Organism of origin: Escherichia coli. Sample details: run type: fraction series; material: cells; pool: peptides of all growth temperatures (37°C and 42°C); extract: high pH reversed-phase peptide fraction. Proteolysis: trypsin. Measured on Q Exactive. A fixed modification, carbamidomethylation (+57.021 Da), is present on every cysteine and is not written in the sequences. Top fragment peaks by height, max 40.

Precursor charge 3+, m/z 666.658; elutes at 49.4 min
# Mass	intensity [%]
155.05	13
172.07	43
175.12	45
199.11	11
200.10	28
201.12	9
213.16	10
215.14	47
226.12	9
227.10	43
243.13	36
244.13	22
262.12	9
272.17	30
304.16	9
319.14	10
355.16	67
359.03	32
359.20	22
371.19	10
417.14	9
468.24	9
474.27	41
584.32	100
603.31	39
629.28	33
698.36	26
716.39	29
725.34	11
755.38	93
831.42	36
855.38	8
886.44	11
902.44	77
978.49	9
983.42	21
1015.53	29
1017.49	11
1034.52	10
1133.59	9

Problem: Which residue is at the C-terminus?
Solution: Arginine (R).

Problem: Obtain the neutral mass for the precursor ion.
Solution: Neutral mass: 1996.952 Da; formula: (m/z − 1.00728) × 3.

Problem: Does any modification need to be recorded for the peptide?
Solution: The answer is no.

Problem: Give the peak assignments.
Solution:
ion	m/z
y(1) +R	175.12
y(2) +P	272.17
y(3) +S	359.20
y(5) +PQ	584.32
y(6) +N	698.36
y(7) +G	755.38
y(8) +F	902.44
y(9) +L	1015.53
b(2) +IE	243.13
b(6)	629.28
b(9) +PEQ	983.42
a(2)	215.14
int(GN)	172.07
int(PE-CO)	199.11
int(PQ)	226.12
int(PE)	227.10
int(FGN)	319.14
int(PEQ)	355.16
int(EQL)	371.19
int(PEQL)	468.24

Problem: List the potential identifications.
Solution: IEEEGAPEQLFGNPQSPR
Estimated confidence: very high, 99%

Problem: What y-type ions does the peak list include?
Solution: y1, y2, y3, y5, y6, y7, y8 and y9.

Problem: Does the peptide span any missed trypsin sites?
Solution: Zero.